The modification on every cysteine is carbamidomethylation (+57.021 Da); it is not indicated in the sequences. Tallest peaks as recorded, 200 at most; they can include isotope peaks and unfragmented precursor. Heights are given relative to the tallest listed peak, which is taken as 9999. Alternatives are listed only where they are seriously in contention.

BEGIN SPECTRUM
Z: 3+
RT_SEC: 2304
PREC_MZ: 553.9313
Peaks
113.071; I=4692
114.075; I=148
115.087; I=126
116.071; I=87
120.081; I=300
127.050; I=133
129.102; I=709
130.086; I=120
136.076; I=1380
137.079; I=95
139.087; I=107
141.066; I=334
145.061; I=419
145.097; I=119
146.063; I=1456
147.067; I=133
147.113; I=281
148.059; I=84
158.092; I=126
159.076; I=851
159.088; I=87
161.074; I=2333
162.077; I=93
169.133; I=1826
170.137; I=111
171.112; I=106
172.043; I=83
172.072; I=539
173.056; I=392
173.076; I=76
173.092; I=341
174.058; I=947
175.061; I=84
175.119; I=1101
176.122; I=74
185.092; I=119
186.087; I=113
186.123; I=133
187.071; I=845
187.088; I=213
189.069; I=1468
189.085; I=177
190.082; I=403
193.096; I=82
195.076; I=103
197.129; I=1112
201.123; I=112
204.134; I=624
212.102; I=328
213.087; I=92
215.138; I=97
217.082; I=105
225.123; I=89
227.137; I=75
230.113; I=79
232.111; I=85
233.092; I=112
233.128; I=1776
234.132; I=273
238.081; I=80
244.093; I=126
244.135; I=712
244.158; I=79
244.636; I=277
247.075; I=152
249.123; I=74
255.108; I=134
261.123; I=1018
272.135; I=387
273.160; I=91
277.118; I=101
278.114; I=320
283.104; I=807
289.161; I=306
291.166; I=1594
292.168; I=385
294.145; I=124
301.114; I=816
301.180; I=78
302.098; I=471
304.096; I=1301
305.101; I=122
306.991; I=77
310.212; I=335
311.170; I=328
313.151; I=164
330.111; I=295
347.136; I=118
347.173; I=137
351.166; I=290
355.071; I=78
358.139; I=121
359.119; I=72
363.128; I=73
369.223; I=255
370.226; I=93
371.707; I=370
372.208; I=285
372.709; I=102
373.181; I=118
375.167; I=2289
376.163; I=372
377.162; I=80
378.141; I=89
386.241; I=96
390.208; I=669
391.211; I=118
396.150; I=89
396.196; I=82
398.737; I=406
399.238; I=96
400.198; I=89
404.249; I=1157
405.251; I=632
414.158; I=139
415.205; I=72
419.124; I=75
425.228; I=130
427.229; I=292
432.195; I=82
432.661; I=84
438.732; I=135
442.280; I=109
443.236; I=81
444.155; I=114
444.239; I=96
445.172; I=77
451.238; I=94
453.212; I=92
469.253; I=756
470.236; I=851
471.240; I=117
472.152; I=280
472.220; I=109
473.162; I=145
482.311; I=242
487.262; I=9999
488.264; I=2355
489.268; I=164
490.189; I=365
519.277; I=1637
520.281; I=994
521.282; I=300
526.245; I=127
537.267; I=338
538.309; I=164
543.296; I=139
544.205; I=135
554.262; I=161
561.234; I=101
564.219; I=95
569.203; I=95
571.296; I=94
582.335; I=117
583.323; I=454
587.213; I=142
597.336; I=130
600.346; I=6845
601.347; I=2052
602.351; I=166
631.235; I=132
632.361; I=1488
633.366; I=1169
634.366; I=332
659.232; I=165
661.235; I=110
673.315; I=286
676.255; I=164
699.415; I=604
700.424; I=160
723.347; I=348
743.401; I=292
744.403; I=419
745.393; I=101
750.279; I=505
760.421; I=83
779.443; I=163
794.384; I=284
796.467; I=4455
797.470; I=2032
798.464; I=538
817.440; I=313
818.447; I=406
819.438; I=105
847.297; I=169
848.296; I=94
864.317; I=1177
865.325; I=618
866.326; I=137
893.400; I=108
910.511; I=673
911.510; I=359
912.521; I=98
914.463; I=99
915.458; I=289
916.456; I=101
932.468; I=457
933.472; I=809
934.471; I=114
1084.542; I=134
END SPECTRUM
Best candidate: GMDADPYNPVLPTNR
Est. probability: 99%
PTMs: none
Calculated mass: 1658.7723 Da
Intensity explained: 60%
Cleavages seen: 11 of 14
From protein: RNA polymerase II-associated protein 3 (RPAP3, Q9H6T3)
Protein's organism: Homo sapiens
Observed mass: 1658.772 Da
Residues whose order the peaks leave open: G1-M2, A4-P6
Interpreted peaks: 487.26 is y4 | 600.35 is y5 | 796.47 is y7 | 488.26 is y4+i | 161.07 is a2 | 375.17 is internal PYN | 601.35 is y5+i | 797.47 is y7+i | 169.13 is internal PV-CO | 233.13 is internal PY-CO | 189.07 is b2 | 136.08 is immonium Y | 304.10 is b3 | 864.32 is b8 | 197.13 is internal PV | 175.12 is y1 | 261.12 is internal PY | 159.08 is internal DA-CO | 470.24 is y4-NH3 | 187.07 is internal DA | 469.25 is y4-H2O | 244.14 is y4^2 | 910.51 is y8 | 390.21 is y3 | 865.33 is b8+i | 699.42 is y6 | 750.28 is b7 | 302.10 is internal DAD | 583.32 is y5-NH3 | 398.74 is y7^2 | 272.14 is y2-NH3 | 911.51 is y8+i | 310.21 is internal PVL | 311.17 is internal NPV | 212.10 is internal NP | 278.11 is internal YN | 289.16 is y2 | 472.15 is b5-H2O | 244.64 is y4^2+i | 234.13 is internal PY-CO+i | 847.30 is b8-NH3 | 602.35 is y5+2i | 313.15 is internal PTN | 489.27 is y4+2i | 779.44 is y7-NH3 | 700.42 is y6+i | 247.08 is internal MD | 587.21 is b6 | 866.33 is b8+2i | 158.09 is y1-NH3 | 305.10 is b3+i | 185.09 is internal DP-CO | 373.18 is y3-NH3 | 391.21 is y3+i | 582.34 is y5-H2O | 471.24 is y4-NH3+i | 170.14 is internal PV-CO+i | 472.22 is internal PYNP | 912.52 is y8+2i | 399.24 is y7^2+i | 569.20 is b6-H2O | 137.08 is immonium Y+i | 848.30 is b8-NH3+i | 162.08 is a2+i | 213.09 is internal DP | 176.12 is y1+i

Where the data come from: Material from Homo sapiens was analysed. Proteolytic enzyme: trypsin. Peptide fragmentation: HCD.